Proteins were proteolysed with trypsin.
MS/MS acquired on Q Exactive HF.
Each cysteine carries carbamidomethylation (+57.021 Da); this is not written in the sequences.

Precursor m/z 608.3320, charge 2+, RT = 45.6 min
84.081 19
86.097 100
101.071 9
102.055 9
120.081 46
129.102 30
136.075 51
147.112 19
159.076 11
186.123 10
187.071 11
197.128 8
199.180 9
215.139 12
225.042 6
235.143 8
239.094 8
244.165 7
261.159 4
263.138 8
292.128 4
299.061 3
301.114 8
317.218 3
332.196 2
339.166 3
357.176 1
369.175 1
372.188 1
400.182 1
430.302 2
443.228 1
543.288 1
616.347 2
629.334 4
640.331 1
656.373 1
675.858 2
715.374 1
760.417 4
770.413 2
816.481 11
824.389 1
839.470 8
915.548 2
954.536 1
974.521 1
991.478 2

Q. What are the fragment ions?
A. y1+ +K = 147.112; y3+ +GI = 317.218; y4+ +I = 430.302; y8+ = 816.481; y9+ +V = 915.548; b2+ +DA = 187.071; b3+ +N = 301.114; b4+ +V = 400.182; y1-H2O+ = 129.102; a2+ = 159.076; a4+ = 372.188; immonium K-NH3 = 84.081; immonium L/I = 86.097

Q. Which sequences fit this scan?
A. DANVGDTIIGIK
Est. probability: 0.99
Next best: none